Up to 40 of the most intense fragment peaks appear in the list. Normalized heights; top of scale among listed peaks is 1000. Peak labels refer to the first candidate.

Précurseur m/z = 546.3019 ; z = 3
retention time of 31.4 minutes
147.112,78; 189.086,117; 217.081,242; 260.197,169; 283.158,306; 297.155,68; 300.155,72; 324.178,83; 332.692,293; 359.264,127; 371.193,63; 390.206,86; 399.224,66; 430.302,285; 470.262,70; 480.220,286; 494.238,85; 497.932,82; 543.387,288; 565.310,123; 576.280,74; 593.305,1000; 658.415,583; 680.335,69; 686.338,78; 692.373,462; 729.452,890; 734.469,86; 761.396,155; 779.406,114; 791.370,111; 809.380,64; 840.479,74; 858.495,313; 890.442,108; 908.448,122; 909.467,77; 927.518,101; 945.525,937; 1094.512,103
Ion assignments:
147.112 y_1
189.086 internal SE-CO
217.081 internal SE
260.197 y_2
297.155 b_5++
300.155 internal ADI
359.264 y_3
371.193 internal ADIA
390.206 b_7++
399.224 internal DIAV
430.302 y_4
480.220 b_4
494.238 internal DHQL
543.387 y_5
565.310 a_5
576.280 b_5-NH3
593.305 b_5
658.415 y_6
692.373 b_6
729.452 y_7
761.396 b_7-H2O
779.406 b_7
840.479 y_8-H2O
858.495 y_8
890.442 b_8-H2O
908.448 b_8
927.518 y_9-H2O
945.525 y_9
1094.512 b_10
First choice: VDHQLVSEADIAVLK
Certainty: almost certain
Formula: C72H121N19O24 | Theoretical neutral mass: 1635.8832 Da | Mass error: +0.4 ppm | Protein's organism: Ferrimicrobium acidiphilum | Measured neutral mass: 1635.884 Da | Cleavage: one end was not made by the enzyme | Residues the ladder does not order: V1-Q4

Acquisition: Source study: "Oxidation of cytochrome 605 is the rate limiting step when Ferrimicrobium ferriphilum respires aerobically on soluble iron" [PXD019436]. Sampled organism(s): Ferrimicrobium acidiphilum DSM 19497. Recorded for this sample: strain: DSM 19497; material: cells. Digestion was done with trypsin. The spectra come from Orbitrap Fusion, and fragmentation was by HCD.